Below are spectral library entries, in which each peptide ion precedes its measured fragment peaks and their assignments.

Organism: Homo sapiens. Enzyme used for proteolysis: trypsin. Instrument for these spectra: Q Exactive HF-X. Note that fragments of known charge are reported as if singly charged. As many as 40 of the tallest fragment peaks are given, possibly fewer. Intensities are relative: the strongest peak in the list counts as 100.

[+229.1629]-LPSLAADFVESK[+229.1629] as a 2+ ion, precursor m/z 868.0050
110.071|7
120.081|6 <F immonium>
136.076|4
155.082|4
169.134|4
175.119|4
200.103|4
230.170|69 <whole tag>
233.132|6
315.259|17 <a(1)>
343.254|27 <b(1)>
376.276|18 <y(1)>
456.338|7
463.308|8 <y(2)>
470.271|5
543.371|19
592.350|7 <y(3)>
769.468|13
838.488|15 <y(5)>
852.446|7
855.461|7
857.502|4
871.544|4
897.525|4 <b(7)>
921.524|14
939.535|5
940.539|19
957.545|13
993.550|5
1009.575|100
1024.547|4 <y(7)>
1038.603|16
1056.614|7
1203.650|5
1392.755|13 <y(11)>
1465.817|4
1566.863|5
1579.882|5
1637.902|7
1735.004|21 <precursor>
Conf.: near certain, 99%

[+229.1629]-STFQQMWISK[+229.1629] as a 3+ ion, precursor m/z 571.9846
101.071|17 <Q immonium>
102.055|4
104.053|13 <M immonium>
110.071|12
120.081|21 <F immonium>
132.081|4
136.076|8
159.092|58 <W immonium>
175.119|5
187.087|4
230.170|27 <whole tag>
240.098|5
248.181|9
272.176|6
290.132|4
376.276|37 <y(1)>
418.250|17 <b(2)>
442.323|5
444.307|4
447.313|5
459.286|3
463.308|100 <y(2)>
537.323|8 <a(3)>
565.318|41 <b(3)>
576.392|56 <y(3)>
582.345|9
665.384|4 <a(4)>
693.377|50 <b(4)>
710.403|8
762.472|34 <y(4)>
793.440|9 <a(5)>
821.436|65 <b(5)>
852.446|4
893.513|5 <y(5)>
924.479|4 <a(6)>
952.476|33 <b(6)>
1138.555|20 <b(7)>
1368.758|3
1669.917|4
1714.172|15
Conf.: near certain, 99%

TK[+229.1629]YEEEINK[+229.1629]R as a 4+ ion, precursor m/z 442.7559
102.055|10 <E immonium>
110.071|5
119.049|6
119.082|6
136.076|100 <Y immonium>
157.125|17
175.119|11 <y(1)>
216.163|7
230.170|65 <whole tag>
241.082|5 <internal EE-H2O>
259.093|6 <internal EE>
265.118|12 <internal YE-CO>
293.113|6 <internal YE>
313.243|19
330.270|4
331.254|8
376.276|4
386.260|28
415.286|5
431.318|4 <a(2)>
459.313|48 <b(2)>
594.382|5 <a(3)>
622.376|5 <b(3)>
629.394|11 <y(3)-NH3>
646.420|7 <y(3)>
759.504|19 <y(4)>
860.461|4
863.470|5
881.594|5
888.547|22 <y(5)>
992.515|4
999.580|10 <y(6)-H2O>
1017.589|58 <y(6)>
1128.622|23 <y(7)-H2O>
1146.633|48 <y(7)>
1152.571|5
1155.575|4
1273.672|4
1309.696|34 <y(8)>
1666.957|9 <y(9)>
Conf.: near certain, 99%

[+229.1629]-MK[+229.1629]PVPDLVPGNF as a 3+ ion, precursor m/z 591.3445
110.071|4
120.081|9 <F immonium>
133.086|3
136.076|5
155.081|7 <internal PG>
166.086|2 <y(1)>
172.072|2 <internal GN>
213.087|2 <internal PD>
230.170|13 <whole tag>
246.076|2
248.639|3
263.103|3 <y(2)-NH3>
269.124|9 <internal PGN>
270.109|10
280.129|3 <y(2)>
296.233|8
376.276|9
389.182|3
417.177|2 <y(4)-NH3>
434.203|10 <y(4)>
475.344|3
496.272|3
532.366|9
567.309|12
645.450|3
652.398|4
680.393|16
718.468|6 <b(2)>
793.477|10
864.514|6
886.594|11 <a(4)>
914.589|18 <b(4)>
969.544|2
1054.684|2
1126.669|100 <b(6)>
1211.759|4 <a(7)>
1239.753|18 <b(7)>
1311.831|2
1338.822|3 <b(8)>
1773.033|2
Conf.: near certain, 99%

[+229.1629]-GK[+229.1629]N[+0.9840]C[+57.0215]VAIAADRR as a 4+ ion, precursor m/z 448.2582
110.071|29
112.087|14 <R-NH3 immonium>
136.076|26
158.092|12 <y(1)-NH3>
166.114|53 <y(2)++>
175.119|76 <y(1)>
210.025|30
216.098|11
230.170|54 <whole tag>
232.111|12
248.181|15
267.961|12
331.220|15 <y(2)>
376.276|21
431.204|10
465.819|9
571.294|27 <y(5)-NH3>
588.321|12 <y(5)>
603.353|15
627.380|12
662.459|18
687.491|11
758.401|10
759.476|100 <b(3)>
775.511|9
776.503|16
828.499|9
868.466|21
919.507|76 <b(4)>
931.634|83
990.580|29 <a(5)>
1011.487|10
1018.576|35 <b(5)>
1029.699|29
1031.542|31 <y(9)>
1061.618|13 <a(6)>
1089.607|55 <b(6)>
1188.711|11
1634.893|21
1790.015|72 <precursor>
Conf.: near certain, 99%